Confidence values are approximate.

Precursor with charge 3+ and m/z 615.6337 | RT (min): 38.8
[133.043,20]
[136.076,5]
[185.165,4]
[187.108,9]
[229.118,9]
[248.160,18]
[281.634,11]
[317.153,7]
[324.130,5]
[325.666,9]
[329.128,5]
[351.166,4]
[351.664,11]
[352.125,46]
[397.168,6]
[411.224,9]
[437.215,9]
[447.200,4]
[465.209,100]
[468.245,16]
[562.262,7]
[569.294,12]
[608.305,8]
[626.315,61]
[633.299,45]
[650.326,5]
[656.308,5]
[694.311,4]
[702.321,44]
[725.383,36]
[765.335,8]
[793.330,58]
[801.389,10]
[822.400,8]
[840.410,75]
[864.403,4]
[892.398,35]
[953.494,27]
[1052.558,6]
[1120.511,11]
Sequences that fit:
#1 (+42.01)-GDHLPAC(+57.02)VIDVGTGYTK (0.99)
Molecular formula: C80H125N21O27S; Mass error: +1.0 ppm; Bonds covered: 13 of 16; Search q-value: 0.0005; Measured neutral mass: 1843.879 Da; Stretches of unproven order: G1-H3, T16-K17
Peak annotations:
- imm. C(cam), 133.043
- imm. Y, 136.076
- internal-ID, 229.118
- y2, 248.160
- b5 2+, 281.634
- b6 2+, 317.153
- a3, 324.130
- internal-PAC(+57.02), 329.128
- b3, 352.125
- b7 2+, 397.168
- y3, 411.224
- a4, 437.215
- b4-H2O, 447.200
- b4, 465.209
- y4, 468.245
- b5, 562.262
- y5, 569.294
- y6-H2O, 608.305
- y6, 626.315
- b6, 633.299
- internal-PAC(+57.02)VID, 656.308
- y7, 725.383
- a7, 765.335
- b7, 793.330
- y8-H2O, 822.400
- y8, 840.410
- a8, 864.403
- b8, 892.398
- y9, 953.494
- y10, 1052.558
- b10, 1120.511

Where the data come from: Protease: trypsin. Tandem mass spectra were obtained on Orbitrap Fusion.